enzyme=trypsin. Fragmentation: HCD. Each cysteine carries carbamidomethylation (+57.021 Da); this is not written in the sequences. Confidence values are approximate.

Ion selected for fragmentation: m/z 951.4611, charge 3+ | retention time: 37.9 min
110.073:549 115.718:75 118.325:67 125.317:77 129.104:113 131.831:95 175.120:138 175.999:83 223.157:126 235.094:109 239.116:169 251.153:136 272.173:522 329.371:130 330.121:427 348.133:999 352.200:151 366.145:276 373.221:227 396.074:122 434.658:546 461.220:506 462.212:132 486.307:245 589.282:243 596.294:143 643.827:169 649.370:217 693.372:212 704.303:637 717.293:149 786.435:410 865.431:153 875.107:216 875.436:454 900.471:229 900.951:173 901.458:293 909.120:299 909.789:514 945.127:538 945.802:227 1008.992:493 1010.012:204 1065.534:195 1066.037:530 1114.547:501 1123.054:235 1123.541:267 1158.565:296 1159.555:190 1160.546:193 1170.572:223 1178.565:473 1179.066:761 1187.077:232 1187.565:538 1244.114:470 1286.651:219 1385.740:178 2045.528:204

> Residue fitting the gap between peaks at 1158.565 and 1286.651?
It works out to 128.086, which fits lysine (K) (residue mass 128.095).

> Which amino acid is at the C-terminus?
Arginine, written R.

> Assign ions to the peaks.
- 175.120: y1
- 272.173: y2
- 373.221: y3
- 486.307: y4
- 649.370: y5
- 786.435: y6
- 900.471: y7
- 1158.565: y9
- 1286.651: y10
- 643.827: y10^2
- 1385.740: y11
- 693.372: y11^2
- 865.431: y14^2
- 900.951: y15^2
- 1008.992: y17^2
- 1065.534: y18^2
- 1123.054: y19^2
- 1187.077: y20^2
- 875.107: y22^3
- 1123.541: b10
- 1114.547: y19-17^2
- 1178.565: y20-17^2
- 945.802: prec-17^3
- 352.200: internal-THL
- 110.073: imm. H
- 875.436: y22^3 isotope
- 901.458: y15^2 isotope
- 1179.066: y20-17^2 isotope

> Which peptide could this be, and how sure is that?
QTHLQDLSEATQDVKEENHYLTPR (prob. 0.90)